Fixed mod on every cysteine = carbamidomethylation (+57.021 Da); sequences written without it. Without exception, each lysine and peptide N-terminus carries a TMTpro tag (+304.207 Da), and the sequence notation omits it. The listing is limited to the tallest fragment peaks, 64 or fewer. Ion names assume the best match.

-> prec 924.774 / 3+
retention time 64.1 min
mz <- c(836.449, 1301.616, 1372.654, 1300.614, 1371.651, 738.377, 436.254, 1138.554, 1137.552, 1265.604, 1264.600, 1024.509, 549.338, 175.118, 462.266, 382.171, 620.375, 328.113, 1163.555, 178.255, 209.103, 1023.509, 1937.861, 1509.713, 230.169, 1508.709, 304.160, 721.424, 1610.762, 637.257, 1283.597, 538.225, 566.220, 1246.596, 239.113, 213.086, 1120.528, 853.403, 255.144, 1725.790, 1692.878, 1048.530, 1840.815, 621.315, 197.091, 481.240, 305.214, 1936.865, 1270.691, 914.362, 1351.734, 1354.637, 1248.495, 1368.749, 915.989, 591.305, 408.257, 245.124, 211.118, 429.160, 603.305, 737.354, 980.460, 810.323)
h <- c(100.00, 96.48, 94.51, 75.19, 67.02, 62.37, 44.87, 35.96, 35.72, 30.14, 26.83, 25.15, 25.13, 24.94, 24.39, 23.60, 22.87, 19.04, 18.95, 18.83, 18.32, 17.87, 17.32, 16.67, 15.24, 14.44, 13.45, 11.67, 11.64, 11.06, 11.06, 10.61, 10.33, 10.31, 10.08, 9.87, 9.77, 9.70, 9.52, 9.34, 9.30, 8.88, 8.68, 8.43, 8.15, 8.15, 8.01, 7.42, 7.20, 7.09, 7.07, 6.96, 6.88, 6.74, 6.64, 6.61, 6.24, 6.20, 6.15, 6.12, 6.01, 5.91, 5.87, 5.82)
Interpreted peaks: y1+ +R 175.118; y4+ +SLS 462.266; y5+ +E 591.305; y6+ +F 738.377; y7+ +D 853.403; y9+ +VA 1023.509; y10+ +N 1137.552; y11+ +Y 1300.614; y12+ +A 1371.651; y13+ +H 1508.709; y17+ 1936.865; b1+ +M 436.254; b2+ +I 549.338; b3+ +A 620.375; b4+ +T 721.424; b5+ +D 836.449; b7+ +PD 1048.530; b8+ +D 1163.555; b9+ +T 1264.600; y2-NH3+ 245.124; y10-NH3+ 1120.528; y11-NH3+ 1283.597; y12-NH3+ 1354.637; b9-H2O+ 1246.596; a1+ 408.257; int(HA) 209.103; int(TH-CO) 211.118; int(DP) 213.086; int(TH) 239.113; int(DPD) 328.113; int(TDPD) 429.160; int(PDDTH) 566.220; int(PDDTHA) 637.257; cleaved tag 305.214; y10+ isotope 1138.554; b9+ isotope 1265.604; y11+ isotope 1301.616; y12+ isotope 1372.654; y13+ isotope 1509.713
Assignment: MIATDPDDTHAYNVADFESLSR, 99%
Modifications: only the fixed ones
Elemental formula: C113[13C]7H183N29[15N]2O42S
Theoretical neutral mass: 2771.3033 Da
Intensity explained: 80%
From protein: Collagen alpha-1(XII) chain (COL12A1, Q99715)
Order not shown by the fragments: P6-D7, V14-A15, S19-S21

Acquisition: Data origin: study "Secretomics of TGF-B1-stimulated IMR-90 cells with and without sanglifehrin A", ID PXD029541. The biological material was derived from Homo sapiens. Conditioned medium (secretome) of IMR-90 fibroblasts; trypsin digestion, TMT labelling, pooling and fractionation; LC-MS/MS on an Orbitrap Fusion Lumos. Conditions of this sample: strain: IMR-90; material: lung fibroblast culture supernatant (secretome); method: TMT multiplexed, Orbitrap Fusion Lumos; extract: tryptic peptides. The protein sample was treated with trypsin for digestion.